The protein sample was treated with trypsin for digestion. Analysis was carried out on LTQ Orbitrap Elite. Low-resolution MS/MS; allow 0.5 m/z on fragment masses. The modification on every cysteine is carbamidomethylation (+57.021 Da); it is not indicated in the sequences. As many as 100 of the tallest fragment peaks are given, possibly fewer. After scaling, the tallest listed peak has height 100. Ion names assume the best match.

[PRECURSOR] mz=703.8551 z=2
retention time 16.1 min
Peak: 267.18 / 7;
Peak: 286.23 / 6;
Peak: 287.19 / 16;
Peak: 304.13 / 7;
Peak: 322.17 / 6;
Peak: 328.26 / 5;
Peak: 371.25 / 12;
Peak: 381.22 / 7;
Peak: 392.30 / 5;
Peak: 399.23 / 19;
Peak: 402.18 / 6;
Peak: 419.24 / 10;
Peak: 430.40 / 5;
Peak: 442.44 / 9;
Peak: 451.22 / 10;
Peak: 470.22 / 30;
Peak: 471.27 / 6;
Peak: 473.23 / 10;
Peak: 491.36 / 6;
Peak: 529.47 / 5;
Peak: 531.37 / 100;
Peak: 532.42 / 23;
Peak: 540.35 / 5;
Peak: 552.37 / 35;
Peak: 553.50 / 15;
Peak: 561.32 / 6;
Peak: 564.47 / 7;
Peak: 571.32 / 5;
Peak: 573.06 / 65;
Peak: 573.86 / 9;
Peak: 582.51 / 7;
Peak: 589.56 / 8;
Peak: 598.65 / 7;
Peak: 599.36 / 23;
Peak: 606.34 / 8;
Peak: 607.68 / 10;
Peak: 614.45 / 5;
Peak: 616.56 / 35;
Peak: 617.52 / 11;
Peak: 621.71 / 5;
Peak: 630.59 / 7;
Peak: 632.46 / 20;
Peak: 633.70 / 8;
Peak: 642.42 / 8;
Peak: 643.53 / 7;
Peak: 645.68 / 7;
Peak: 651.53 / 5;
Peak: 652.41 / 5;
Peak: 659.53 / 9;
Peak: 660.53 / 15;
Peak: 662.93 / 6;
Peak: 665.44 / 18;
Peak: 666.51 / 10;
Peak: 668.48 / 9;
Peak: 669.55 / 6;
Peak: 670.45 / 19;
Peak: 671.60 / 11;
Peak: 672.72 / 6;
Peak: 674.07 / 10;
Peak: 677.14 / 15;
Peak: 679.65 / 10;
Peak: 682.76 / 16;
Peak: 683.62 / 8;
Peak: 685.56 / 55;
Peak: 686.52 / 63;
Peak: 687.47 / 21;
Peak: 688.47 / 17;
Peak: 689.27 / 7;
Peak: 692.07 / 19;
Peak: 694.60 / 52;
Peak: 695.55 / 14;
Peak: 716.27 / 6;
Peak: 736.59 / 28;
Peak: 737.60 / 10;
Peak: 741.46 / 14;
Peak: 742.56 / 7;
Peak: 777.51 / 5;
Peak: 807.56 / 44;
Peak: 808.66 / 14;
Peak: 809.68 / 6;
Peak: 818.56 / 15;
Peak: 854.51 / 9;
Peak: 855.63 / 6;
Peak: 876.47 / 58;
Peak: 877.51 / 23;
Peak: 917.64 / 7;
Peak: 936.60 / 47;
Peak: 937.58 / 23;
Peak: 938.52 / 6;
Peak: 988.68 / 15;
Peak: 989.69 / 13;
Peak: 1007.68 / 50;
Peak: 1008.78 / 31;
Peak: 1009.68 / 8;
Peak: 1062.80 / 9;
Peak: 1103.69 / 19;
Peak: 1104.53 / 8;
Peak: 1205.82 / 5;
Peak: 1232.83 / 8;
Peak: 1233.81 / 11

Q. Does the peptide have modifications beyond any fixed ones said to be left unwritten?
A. Modifications to report: none.

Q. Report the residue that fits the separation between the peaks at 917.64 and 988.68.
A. Peak-to-peak difference 71.04; matches alanine (A), residue mass 71.04.

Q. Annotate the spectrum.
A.
531.37: y5
818.56: y8
917.64: y9
988.68: y10
1103.69: y11
552.37: y11(2+)
304.13: b2
419.24: b3
589.56: b5
876.47: b8
1232.83: b12
328.26: y3-17
286.23: b2-18
287.19: b2-17
402.18: b3-17
473.23: b4-17
571.32: b5-18
561.32: a5
694.60: prec-18(2+)
532.42: y5 isotope
877.51: b8 isotope
1104.53: y11 isotope

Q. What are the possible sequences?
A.
1. FRDAVDGDSVAVR: 95%

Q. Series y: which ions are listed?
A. y5, y8, y9, y10 and y11.

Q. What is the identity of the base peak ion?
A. The annotation at m/z 531.37 is y5, which stands for the last 5 residues (SVAVR), charge 1+.

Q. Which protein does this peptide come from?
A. DNA repair protein, putative (Tb11.01.0530, Q384L8), residues 504 to 516.

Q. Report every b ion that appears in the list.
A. b2, b3, b5, b8 and b12.